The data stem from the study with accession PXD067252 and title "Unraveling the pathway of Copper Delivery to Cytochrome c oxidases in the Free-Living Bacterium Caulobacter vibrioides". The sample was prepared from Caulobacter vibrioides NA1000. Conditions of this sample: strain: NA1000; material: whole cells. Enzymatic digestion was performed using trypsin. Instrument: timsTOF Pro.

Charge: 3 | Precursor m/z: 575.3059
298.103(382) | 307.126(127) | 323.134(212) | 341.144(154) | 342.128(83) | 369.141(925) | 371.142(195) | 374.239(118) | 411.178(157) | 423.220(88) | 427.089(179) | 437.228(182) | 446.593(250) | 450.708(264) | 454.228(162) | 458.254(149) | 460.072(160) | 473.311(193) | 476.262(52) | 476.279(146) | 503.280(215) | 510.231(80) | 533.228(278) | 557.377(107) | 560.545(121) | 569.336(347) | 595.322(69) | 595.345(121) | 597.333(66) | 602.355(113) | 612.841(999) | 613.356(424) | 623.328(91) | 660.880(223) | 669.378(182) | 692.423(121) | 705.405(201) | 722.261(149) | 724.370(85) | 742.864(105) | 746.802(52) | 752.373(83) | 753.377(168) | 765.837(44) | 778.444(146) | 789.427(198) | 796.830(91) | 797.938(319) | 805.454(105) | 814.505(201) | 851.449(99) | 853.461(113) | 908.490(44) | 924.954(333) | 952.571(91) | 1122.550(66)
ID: EGEAISWHVLEVLNK, firm
Modified residues: none | Calculated mass: 1722.8941 Da | Precursor error: +1.0 ppm | Bonds covered: 8 of 14 | From protein: DNA topoisomerase 1 (topA, A0A0H3CA12) | Protein positions: 84-98 | Protein's organism: Caulobacter vibrioides | Measured neutral mass: 1722.896 Da
Peak annotations:
  612.84 y10(2+)
  369.14 b4-H2O
  298.10 b3-H2O
  797.94 y14(2+)
  660.88 y11-NH3(2+)
  814.51 y7
  789.43 y14-NH3(2+)
  473.31 y4
  669.38 y11(2+)
  411.18 internal SWH
  476.28 y8(2+)
  374.24 y3
  602.36 y5
  1122.55 b10